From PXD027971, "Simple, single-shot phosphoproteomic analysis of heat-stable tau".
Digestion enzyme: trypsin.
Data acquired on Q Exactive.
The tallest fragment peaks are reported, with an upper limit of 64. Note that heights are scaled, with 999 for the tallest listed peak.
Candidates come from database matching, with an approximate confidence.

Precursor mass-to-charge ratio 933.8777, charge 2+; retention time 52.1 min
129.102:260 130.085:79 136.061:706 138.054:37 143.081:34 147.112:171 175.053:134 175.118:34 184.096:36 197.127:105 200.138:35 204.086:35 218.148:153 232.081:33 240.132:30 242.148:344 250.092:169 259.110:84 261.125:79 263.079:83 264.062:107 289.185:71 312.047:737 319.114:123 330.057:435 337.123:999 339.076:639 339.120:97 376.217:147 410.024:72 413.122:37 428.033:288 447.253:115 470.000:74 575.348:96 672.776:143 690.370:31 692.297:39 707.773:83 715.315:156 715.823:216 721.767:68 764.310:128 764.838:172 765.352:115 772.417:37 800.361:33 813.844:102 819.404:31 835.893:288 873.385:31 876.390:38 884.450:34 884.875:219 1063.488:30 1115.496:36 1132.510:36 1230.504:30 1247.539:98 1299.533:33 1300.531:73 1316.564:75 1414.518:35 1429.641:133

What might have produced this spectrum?
AAVLS[Phospho]DS[Phospho]EDEDKASAAK
Reliability: firm, 99%

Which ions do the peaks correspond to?
129.10 y1-H2O+, 130.09 y1-NH3+, 143.08 b2+, 147.11 y1+, 200.14 y2-H2O+, 218.15 y2+, 242.15 b3+, 289.19 y3+, 376.22 y4+, 447.25 y5+, 575.35 y6+, 690.37 y7+, 707.77 y13-H3PO4++, 764.31 y14-H3PO4++, 813.84 y15-H3PO4++, 884.88 precursor-H3PO4++, 1063.49 y10+, 1132.51 y11-H3PO4+, 1247.54 y12-H3PO4+, 1414.52 y13-H3PO4+

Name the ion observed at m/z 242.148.
The ion b3+ accounts for m/z 242.148: the first 3 residues (AAV), charge 1+.

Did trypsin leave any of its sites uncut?
Uncut after K12; total 1.

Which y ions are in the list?
y1, y2, y3, y4, y5, y6, y7 and y10.

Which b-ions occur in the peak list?
b2 and b3.